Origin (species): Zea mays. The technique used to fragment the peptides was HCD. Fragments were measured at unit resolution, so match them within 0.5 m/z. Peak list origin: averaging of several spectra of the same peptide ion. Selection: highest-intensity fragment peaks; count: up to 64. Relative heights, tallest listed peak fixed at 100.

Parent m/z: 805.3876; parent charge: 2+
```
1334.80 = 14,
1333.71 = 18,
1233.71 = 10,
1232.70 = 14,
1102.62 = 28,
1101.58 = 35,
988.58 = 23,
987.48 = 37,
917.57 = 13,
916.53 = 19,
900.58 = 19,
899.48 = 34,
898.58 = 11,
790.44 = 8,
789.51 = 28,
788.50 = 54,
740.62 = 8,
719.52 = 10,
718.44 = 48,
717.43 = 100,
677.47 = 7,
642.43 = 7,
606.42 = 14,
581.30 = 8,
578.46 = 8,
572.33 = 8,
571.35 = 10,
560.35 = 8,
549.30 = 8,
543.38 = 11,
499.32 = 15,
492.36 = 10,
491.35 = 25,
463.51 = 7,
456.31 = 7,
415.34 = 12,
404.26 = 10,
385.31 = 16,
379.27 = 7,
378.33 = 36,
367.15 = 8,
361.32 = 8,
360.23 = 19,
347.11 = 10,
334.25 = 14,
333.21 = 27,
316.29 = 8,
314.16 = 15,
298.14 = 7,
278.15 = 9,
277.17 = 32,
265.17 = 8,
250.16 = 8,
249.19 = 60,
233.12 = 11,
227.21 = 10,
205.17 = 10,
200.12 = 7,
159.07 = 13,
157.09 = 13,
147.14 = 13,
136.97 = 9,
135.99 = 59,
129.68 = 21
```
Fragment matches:
  147.14 y1
  333.21 y2
  404.26 y3
  491.35 y4
  717.43 y6
  788.50 y7
  916.53 y8
  987.48 y9
  1101.58 y10
  1232.70 y11
  1333.71 y12
  277.17 b2
  378.33 b3
  316.29 y2-NH3
  898.58 y8-H2O
  899.48 y8-NH3
  360.23 b3-H2O
  606.42 b5-NH3
  677.47 b6-NH3
  249.19 a2
  135.99 imm. Y
  159.07 imm. W
  379.27 b3 isotope
  492.36 y4 isotope
  718.44 y6 isotope
  789.51 y7 isotope
  900.58 y8-NH3 isotope
  917.57 y8 isotope
  988.58 y9 isotope
  1102.62 y10 isotope
  1233.71 y11 isotope
  1334.80 y12 isotope
First choice: LYTMNAQAPESAWK, confident, 99%
Molecular formula: C72H108N18O22S; Calculated monoisotopic mass: 1608.7606 Da; Cleavages seen: 11 of 13